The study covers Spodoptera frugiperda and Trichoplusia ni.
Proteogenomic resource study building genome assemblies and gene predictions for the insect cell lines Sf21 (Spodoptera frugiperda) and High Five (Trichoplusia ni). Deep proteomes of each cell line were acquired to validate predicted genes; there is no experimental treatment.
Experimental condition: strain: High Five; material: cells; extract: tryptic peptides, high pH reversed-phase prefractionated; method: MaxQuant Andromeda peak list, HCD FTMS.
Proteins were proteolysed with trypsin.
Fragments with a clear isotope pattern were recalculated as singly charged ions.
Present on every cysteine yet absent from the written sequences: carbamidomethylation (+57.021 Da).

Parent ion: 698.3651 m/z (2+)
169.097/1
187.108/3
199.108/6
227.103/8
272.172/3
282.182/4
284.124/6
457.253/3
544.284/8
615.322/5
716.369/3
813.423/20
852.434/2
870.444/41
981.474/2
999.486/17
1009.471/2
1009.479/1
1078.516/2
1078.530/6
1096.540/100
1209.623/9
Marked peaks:
| m/z | ion |
|---|---|
| 169.097 | b(2)-H2O |
| 187.108 | b(2) |
| 199.108 | PT internal |
| 227.103 | PE internal |
| 272.172 | y(2) |
| 282.182 | b(3)-H2O |
| 284.124 | PEG internal |
| 457.253 | y(4) |
| 544.284 | y(5) |
| 615.322 | y(6) |
| 716.369 | y(7) |
| 813.423 | y(8) |
| 870.444 | y(9) |
| 981.474 | y(10)-H2O |
| 999.486 | y(10) |
| 1078.530 | y(11)-H2O |
| 1096.540 | y(11) |
| 1209.623 | y(12) |
Putative IDs:
1) VSLPEGPTASGQPR (99%)
Mods: none | Elemental formula: C59H98N18O21 | Calculated mass: 1394.7154 Da | Error: +0.2 ppm | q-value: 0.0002 | Taxon: Trichoplusia ni | Measured neutral mass: 1394.716 Da